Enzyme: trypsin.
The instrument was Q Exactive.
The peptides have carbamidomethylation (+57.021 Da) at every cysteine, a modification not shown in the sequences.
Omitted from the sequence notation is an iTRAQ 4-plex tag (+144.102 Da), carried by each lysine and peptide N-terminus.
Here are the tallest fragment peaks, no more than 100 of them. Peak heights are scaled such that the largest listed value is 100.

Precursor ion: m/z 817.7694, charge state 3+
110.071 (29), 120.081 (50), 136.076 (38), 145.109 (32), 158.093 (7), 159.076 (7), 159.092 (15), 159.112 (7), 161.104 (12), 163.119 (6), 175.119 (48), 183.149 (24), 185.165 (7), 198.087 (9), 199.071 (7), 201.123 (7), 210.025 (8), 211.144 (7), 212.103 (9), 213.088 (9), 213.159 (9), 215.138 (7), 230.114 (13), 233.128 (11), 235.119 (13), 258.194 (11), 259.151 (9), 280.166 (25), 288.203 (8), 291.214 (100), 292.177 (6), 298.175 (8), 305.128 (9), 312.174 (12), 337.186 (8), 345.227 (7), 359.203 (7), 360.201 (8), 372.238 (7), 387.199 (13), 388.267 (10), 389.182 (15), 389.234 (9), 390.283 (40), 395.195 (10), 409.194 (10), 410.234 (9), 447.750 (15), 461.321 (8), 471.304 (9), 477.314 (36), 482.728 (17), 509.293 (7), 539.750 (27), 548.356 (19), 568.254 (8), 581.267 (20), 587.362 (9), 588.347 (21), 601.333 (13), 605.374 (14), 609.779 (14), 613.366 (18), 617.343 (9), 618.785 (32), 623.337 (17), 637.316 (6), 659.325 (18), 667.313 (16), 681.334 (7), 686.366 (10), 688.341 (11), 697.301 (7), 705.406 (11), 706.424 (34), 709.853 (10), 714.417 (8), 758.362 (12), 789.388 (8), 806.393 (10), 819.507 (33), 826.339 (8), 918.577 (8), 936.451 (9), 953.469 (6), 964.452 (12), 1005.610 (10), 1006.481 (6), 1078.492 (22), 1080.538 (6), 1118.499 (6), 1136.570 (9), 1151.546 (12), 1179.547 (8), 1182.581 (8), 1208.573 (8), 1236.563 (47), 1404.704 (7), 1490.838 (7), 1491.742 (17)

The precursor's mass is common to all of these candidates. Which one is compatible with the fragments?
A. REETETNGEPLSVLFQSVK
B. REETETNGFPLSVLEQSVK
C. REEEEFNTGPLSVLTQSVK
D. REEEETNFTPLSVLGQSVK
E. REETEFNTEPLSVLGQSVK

Option C. Tally of matched b and y ions: 6 for A, 8 for B, 18 for C, 8 for D and 8 for E.

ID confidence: secure
Fragment matches:
120.081: immonium F
145.109: whole tag
159.076: internal TG
183.149: internal PL-CO
185.165: internal VL-CO
201.123: internal LS
211.144: internal PL
212.103: internal TQ-H2O
213.159: internal VL
215.138: internal LT
230.114: internal TQ
280.166: internal PLS-H2O
291.214: y_1
298.175: internal PLS
390.283: y_2
409.194: b_5 2+
477.314: y_3
482.728: b_6 2+
539.750: b_7 2+
581.267: b_8-H2O 2+
587.362: y_4-H2O
588.347: y_4-NH3
605.374: y_4
609.779: b_9-H2O 2+
618.785: b_9 2+
667.313: b_10 2+
688.341: b_4
706.424: y_5
758.362: b_12-H2O 2+
819.507: y_6
918.577: y_7
936.451: a_6
964.452: b_6
1005.610: y_8
1078.492: b_7
1151.546: a_8
1179.547: b_8
1208.573: a_9
1236.563: b_9